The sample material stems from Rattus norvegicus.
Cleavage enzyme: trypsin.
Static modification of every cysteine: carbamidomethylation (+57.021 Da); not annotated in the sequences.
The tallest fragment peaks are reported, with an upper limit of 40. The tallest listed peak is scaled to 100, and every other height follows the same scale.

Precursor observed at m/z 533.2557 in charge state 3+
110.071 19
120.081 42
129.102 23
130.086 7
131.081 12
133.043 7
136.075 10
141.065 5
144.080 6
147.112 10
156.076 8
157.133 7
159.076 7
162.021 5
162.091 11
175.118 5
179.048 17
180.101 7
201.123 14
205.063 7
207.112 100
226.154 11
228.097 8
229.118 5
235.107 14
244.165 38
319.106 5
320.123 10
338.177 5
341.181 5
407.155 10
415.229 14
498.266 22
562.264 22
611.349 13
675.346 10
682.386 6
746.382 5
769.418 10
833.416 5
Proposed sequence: SFGDLSSASAIM[Oxidation]GNPK (confident)
Modifications: oxidation on M12
Molecular formula: C67H108N18O25S
Calculated mass: 1596.7454 Da
Error: -0.1 ppm
Share of listed intensity explained: 80%
Precursor neutral mass: 1596.745 Da
Peptide ends: one end was not made by the enzyme
Assignments: 120.081 -> imm F; 129.102 -> y1-H2O+; 130.086 -> y1-NH3+; 131.081 -> int. SA-CO; 141.065 -> int. SA-H2O; 147.112 -> y1+; 159.076 -> int. SA; 201.123 -> int. LS; 205.063 -> int. M[Oxidation]G; 207.112 -> a2+; 226.154 -> y2-H2O+; 229.118 -> int. DL; 235.107 -> b2+; 244.165 -> y2+; 319.106 -> int. M[Oxidation]GN; 320.123 -> int. FGD; 338.177 -> y6++; 341.181 -> y3-NH3+; 407.155 -> b4+; 415.229 -> y4+; 498.266 -> y5-CH4SO+; 562.264 -> y5+; 611.349 -> y6-CH4SO+; 675.346 -> y6+; 682.386 -> y7-CH4SO+; 746.382 -> y7+; 769.418 -> y8-CH4SO+; 833.416 -> y8+